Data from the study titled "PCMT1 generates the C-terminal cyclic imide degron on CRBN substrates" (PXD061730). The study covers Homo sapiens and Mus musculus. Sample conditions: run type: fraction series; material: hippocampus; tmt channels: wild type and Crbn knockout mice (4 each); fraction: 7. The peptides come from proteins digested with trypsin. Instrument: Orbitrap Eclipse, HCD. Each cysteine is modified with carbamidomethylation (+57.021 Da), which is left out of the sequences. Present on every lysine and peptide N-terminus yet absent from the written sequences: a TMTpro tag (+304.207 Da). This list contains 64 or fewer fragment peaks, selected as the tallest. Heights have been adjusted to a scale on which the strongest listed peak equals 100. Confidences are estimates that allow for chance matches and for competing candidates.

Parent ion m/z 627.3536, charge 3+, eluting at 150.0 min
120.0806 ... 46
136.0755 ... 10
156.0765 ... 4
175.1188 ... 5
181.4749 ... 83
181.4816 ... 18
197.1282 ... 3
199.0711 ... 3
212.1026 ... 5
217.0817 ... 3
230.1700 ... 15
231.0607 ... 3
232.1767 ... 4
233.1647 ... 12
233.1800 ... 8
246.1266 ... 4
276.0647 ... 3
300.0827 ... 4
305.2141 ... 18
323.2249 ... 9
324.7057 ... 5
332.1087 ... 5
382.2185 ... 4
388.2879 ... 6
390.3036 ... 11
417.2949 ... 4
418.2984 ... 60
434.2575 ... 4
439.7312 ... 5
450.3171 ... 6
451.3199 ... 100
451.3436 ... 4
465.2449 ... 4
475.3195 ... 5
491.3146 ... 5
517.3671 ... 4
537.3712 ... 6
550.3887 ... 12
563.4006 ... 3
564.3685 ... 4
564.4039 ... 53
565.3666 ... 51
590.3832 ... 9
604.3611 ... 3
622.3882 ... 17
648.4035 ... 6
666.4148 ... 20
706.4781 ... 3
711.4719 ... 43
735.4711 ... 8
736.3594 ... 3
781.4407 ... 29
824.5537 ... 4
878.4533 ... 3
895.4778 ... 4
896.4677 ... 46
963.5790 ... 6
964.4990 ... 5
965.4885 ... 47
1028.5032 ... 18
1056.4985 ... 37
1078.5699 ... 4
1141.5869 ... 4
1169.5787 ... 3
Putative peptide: LFTN(+0.98)DCIFLK
Confidence: near certain
Precursor mass error: -1.1 ppm | Explained intensity: 61% | Backbone bonds with an ion: 9 of 9 | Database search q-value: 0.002
Annotation:
120.0806 ... 46 <imm(F)>
136.0755 ... 10 <none>
156.0765 ... 4 <none>
175.1188 ... 5 <none>
181.4749 ... 83 <none>
181.4816 ... 18 <none>
197.1282 ... 3 <none>
199.0711 ... 3 <int(TN(+0.98)-H2O)>
212.1026 ... 5 <none>
217.0817 ... 3 <int(TN(+0.98))>
230.1700 ... 15 <none>
231.0607 ... 3 <int(N(+0.98)D)>
232.1767 ... 4 <none>
233.1647 ... 12 <none>
233.1800 ... 8 <none>
246.1266 ... 4 <none>
276.0647 ... 3 <int(DC)>
300.0827 ... 4 <none>
305.2141 ... 18 <tag ion>
323.2249 ... 9 <none>
324.7057 ... 5 <none>
332.1087 ... 5 <int(TN(+0.98)D)>
382.2185 ... 4 <none>
388.2879 ... 6 <none>
390.3036 ... 11 <a1>
417.2949 ... 4 <none>
418.2984 ... 60 <b1>
434.2575 ... 4 <none>
439.7312 ... 5 <none>
450.3171 ... 6 <none>
451.3199 ... 100 <y1>
451.3436 ... 4 <none>
465.2449 ... 4 <none>
475.3195 ... 5 <none>
491.3146 ... 5 <none>
517.3671 ... 4 <none>
537.3712 ... 6 <a2>
550.3887 ... 12 <none>
563.4006 ... 3 <none>
564.3685 ... 4 <none>
564.4039 ... 53 <y2>
565.3666 ... 51 <b2>
590.3832 ... 9 <none>
604.3611 ... 3 <none>
622.3882 ... 17 <none>
648.4035 ... 6 <b3-H2O>
666.4148 ... 20 <b3>
706.4781 ... 3 <none>
711.4719 ... 43 <y3>
735.4711 ... 8 <none>
736.3594 ... 3 <none>
781.4407 ... 29 <b4>
824.5537 ... 4 <y4>
878.4533 ... 3 <b5-H2O>
895.4778 ... 4 <none>
896.4677 ... 46 <b5>
963.5790 ... 6 <none>
964.4990 ... 5 <none>
965.4885 ... 47 <none>
1028.5032 ... 18 <a6>
1056.4985 ... 37 <b6>
1078.5699 ... 4 <none>
1141.5869 ... 4 <a7>
1169.5787 ... 3 <b7>